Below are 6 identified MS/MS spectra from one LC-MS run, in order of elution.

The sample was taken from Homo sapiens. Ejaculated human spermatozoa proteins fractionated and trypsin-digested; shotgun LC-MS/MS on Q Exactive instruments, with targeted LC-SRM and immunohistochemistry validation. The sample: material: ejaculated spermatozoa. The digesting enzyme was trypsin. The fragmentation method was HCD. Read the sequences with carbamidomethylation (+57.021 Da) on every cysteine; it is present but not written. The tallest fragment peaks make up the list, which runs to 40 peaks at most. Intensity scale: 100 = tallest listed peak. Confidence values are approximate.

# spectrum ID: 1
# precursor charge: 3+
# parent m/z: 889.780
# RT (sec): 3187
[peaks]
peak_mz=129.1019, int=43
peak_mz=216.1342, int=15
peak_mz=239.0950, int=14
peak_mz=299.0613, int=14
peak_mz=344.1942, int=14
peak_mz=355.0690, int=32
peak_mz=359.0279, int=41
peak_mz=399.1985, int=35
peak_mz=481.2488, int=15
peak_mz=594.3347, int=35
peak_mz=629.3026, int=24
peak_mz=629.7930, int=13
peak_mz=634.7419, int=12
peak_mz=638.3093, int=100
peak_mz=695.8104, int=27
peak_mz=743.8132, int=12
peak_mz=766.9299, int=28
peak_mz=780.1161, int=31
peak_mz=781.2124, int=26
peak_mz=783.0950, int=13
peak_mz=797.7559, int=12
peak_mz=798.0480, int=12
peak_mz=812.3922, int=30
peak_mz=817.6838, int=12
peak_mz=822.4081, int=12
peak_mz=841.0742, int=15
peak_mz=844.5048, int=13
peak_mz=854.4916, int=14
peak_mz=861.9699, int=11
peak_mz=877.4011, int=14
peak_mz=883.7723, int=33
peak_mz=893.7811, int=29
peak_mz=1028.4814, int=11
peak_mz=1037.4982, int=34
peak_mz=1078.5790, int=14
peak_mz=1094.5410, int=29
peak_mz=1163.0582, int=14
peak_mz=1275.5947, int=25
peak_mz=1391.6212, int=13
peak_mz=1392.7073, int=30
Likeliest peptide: SKQHLGGSQQLLN[Deamidated]YKQEGRDHDK
Probability: 0.85
Not ruled out: other, 0.15
Explained intensity: 52%
Ion assignments: 129.1019 -> y(1)-H2O | 216.1342 -> b(2) | 344.1942 -> b(3) | 399.1985 -> y(3) | 481.2488 -> b(4) | 594.3347 -> b(5) | 629.3026 -> y(10)-H2O^2+ | 629.7930 -> y(10)-NH3^2+ | 638.3093 -> y(10)^2+ | 695.8104 -> y(11)^2+ | 883.7723 -> precursor-H2O^3+ | 1028.4814 -> y(18)-H2O^2+ | 1037.4982 -> y(18)^2+ | 1094.5410 -> y(9)-H2O | 1275.5947 -> y(10) | 1392.7073 -> b(13)

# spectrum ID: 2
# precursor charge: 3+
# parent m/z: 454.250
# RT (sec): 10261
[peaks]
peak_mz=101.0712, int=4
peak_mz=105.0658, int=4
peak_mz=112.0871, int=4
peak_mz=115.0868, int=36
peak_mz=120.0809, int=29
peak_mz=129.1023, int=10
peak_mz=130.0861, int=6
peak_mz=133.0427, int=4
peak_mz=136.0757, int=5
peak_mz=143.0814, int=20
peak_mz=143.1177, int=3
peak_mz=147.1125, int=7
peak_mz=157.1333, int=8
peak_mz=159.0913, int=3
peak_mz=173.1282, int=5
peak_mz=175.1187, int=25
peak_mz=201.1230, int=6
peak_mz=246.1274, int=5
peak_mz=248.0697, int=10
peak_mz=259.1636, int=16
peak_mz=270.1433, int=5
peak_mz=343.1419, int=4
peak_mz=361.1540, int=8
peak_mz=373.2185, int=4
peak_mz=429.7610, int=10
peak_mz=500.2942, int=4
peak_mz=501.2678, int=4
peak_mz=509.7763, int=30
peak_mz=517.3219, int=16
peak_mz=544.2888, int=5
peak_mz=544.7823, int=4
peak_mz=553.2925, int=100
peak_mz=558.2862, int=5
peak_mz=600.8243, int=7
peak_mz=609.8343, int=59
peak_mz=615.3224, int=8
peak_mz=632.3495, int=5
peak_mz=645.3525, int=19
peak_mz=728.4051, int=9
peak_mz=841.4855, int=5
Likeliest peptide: AALSCLLDSVRR
Probability: 0.99
Explained intensity: 82%
Ion assignments: 112.0871 -> R-NH3 immonium | 115.0868 -> a(2) | 133.0427 -> C(cam) immonium | 143.0814 -> b(2) | 173.1282 -> int. LS-CO | 175.1187 -> y(1) | 201.1230 -> int. LS | 248.0697 -> int. SC | 259.1636 -> y(4)^2+ | 343.1419 -> int. LSC-H2O | 361.1540 -> int. LSC | 373.2185 -> y(6)^2+ | 429.7610 -> y(7)^2+ | 500.2942 -> y(4)-NH3 | 501.2678 -> y(8)-NH3^2+ | 509.7763 -> y(8)^2+ | 517.3219 -> y(4) | 544.2888 -> y(9)-H2O^2+ | 544.7823 -> y(9)-NH3^2+ | 553.2925 -> y(9)^2+ | 600.8243 -> y(10)-H2O^2+ | 609.8343 -> y(10)^2+ | 615.3224 -> y(5)-NH3 | 632.3495 -> y(5) | 645.3525 -> y(11)^2+ | 728.4051 -> y(6)-NH3 | 841.4855 -> y(7)-NH3

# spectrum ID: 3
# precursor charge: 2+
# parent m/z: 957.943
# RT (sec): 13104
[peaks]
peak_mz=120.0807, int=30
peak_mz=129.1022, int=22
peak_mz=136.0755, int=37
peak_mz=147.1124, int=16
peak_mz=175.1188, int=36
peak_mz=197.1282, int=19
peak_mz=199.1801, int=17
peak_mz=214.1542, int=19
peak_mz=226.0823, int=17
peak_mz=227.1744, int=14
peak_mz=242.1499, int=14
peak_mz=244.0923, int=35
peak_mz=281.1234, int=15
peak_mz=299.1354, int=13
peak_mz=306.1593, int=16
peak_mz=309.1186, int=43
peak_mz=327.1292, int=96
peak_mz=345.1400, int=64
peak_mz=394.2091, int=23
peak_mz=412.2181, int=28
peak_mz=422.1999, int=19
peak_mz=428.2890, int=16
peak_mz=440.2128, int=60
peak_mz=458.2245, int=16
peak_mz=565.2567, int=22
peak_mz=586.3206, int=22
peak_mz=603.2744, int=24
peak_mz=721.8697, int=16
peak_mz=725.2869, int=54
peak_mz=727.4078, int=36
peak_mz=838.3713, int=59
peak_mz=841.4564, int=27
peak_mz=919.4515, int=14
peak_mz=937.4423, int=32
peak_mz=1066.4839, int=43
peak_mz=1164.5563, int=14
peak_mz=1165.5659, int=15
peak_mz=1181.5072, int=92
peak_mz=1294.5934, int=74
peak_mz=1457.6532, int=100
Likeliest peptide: ENTIYIDEVLCMQMR
Probability: 0.99
Explained intensity: 66%
Ion assignments: 136.0755 -> Y immonium | 175.1188 -> y(1) | 226.0823 -> b(2)-H2O | 244.0923 -> b(2) | 306.1593 -> y(2) | 327.1292 -> b(3)-H2O | 345.1400 -> b(3) | 440.2128 -> b(4)-H2O | 458.2245 -> b(4) | 565.2567 -> y(4) | 603.2744 -> b(5)-H2O | 725.2869 -> y(5) | 838.3713 -> y(6) | 937.4423 -> y(7) | 1066.4839 -> y(8) | 1181.5072 -> y(9) | 1294.5934 -> y(10) | 1457.6532 -> y(11)

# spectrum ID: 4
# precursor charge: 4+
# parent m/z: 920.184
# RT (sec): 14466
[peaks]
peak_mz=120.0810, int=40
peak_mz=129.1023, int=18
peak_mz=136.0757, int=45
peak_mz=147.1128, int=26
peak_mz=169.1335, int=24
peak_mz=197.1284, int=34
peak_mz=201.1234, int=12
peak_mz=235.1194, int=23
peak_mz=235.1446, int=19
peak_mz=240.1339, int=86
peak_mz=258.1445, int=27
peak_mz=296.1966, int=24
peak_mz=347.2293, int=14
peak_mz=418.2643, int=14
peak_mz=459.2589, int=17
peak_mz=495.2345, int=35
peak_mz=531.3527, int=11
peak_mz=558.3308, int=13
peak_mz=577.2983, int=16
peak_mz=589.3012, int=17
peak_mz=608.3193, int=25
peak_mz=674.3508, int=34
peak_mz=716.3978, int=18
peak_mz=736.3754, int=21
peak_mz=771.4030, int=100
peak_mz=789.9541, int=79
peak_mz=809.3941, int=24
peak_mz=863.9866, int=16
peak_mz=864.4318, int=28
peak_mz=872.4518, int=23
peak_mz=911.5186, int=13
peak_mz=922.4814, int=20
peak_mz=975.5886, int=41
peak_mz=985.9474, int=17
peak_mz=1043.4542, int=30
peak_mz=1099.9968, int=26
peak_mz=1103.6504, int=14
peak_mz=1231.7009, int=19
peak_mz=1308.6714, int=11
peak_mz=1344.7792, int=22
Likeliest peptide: GTVYPVVYVDDSAILDCQFSEFYHTPPPGFEK
Probability: 0.90
Explained intensity: 58%
Ion assignments: 120.0810 -> F immonium | 129.1023 -> y(1)-H2O | 136.0757 -> Y immonium | 147.1128 -> y(1) | 169.1335 -> int. PV-CO | 197.1284 -> int. PV | 201.1234 -> int. TV | 240.1339 -> b(3)-H2O | 258.1445 -> b(3) | 296.1966 -> int. PVV | 459.2589 -> int. VYPV | 558.3308 -> int. PVVYV | 577.2983 -> y(5) | 674.3508 -> y(6) | 716.3978 -> b(7) | 771.4030 -> y(7) | 872.4518 -> y(8) | 985.9474 -> y(16)^2+ | 1043.4542 -> y(17)^2+ | 1099.9968 -> y(18)^2+

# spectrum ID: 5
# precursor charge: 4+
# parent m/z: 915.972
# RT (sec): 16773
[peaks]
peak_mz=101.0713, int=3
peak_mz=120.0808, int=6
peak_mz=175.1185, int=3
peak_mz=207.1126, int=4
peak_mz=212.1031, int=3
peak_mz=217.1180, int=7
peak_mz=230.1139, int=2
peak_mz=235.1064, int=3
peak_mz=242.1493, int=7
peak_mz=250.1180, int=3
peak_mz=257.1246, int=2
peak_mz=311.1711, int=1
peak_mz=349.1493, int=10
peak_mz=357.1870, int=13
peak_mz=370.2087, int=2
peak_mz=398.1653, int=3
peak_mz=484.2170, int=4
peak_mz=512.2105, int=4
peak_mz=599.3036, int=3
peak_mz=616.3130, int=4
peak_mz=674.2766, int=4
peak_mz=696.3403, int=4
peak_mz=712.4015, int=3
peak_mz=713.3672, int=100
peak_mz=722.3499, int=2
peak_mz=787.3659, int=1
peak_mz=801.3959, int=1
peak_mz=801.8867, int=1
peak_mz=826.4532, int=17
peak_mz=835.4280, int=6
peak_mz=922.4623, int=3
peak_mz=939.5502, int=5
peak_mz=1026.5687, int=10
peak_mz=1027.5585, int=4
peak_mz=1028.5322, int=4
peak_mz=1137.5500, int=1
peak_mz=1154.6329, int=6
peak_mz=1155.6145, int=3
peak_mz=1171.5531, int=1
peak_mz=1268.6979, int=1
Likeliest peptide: SFNYPLLSSPGDQFEIQLTQQLQSLIPNNNVR
Probability: 0.90
Explained intensity: 84%
Ion assignments: 101.0713 -> Q immonium | 120.0808 -> F immonium | 175.1185 -> y(1) | 207.1126 -> a(2) | 212.1031 -> int. PN | 230.1139 -> int. TQ | 235.1064 -> b(2) | 242.1493 -> int. IQ | 257.1246 -> int. QQ | 349.1493 -> b(3) | 357.1870 -> y(6)^2+ | 370.2087 -> int. QQL | 398.1653 -> int. PGDQ | 484.2170 -> a(4) | 512.2105 -> b(4) | 616.3130 -> y(5) | 674.2766 -> int. PGDQFE | 696.3403 -> y(6)-NH3 | 713.3672 -> y(6) | 722.3499 -> b(6) | 826.4532 -> y(7) | 835.4280 -> b(7) | 922.4623 -> b(8) | 1026.5687 -> y(9) | 1154.6329 -> y(10)

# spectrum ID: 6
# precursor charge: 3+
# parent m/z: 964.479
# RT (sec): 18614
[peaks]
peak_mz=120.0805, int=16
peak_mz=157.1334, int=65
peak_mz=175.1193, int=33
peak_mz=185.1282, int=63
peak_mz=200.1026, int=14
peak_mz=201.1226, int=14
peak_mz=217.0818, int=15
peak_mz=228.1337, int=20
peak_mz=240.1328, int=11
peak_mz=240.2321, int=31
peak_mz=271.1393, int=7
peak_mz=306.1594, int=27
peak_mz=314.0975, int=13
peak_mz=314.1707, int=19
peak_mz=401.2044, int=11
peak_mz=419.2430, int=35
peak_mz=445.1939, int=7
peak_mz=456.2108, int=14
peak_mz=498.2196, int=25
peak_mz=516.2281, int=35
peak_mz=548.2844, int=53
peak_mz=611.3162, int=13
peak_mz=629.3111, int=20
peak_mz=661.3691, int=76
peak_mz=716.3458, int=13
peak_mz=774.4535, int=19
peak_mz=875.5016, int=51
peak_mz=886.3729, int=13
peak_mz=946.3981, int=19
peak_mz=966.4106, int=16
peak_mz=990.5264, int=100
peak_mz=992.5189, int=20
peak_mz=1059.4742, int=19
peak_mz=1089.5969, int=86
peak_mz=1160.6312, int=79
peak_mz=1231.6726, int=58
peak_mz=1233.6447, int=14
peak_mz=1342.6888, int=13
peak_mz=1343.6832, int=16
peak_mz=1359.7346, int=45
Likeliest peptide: AIESDLSDDISEGTVQAAVDTILEIMR
Probability: 0.99
Explained intensity: 84%
Ion assignments: 157.1334 -> a(2) | 175.1193 -> y(1) | 185.1282 -> b(2) | 200.1026 -> int. QA | 201.1226 -> int. LS | 217.0818 -> int. ES | 228.1337 -> int. VQ | 271.1393 -> int. QAA | 306.1594 -> y(2) | 314.1707 -> b(3) | 401.2044 -> b(4) | 419.2430 -> y(3) | 445.1939 -> int. IESD | 498.2196 -> b(5)-H2O | 516.2281 -> b(5) | 548.2844 -> y(4) | 629.3111 -> b(6) | 661.3691 -> y(5) | 716.3458 -> b(7) | 774.4535 -> y(6) | 875.5016 -> y(7) | 946.3981 -> b(9) | 990.5264 -> y(8) | 1059.4742 -> b(10) | 1089.5969 -> y(9) | 1160.6312 -> y(10) | 1231.6726 -> y(11) | 1359.7346 -> y(12)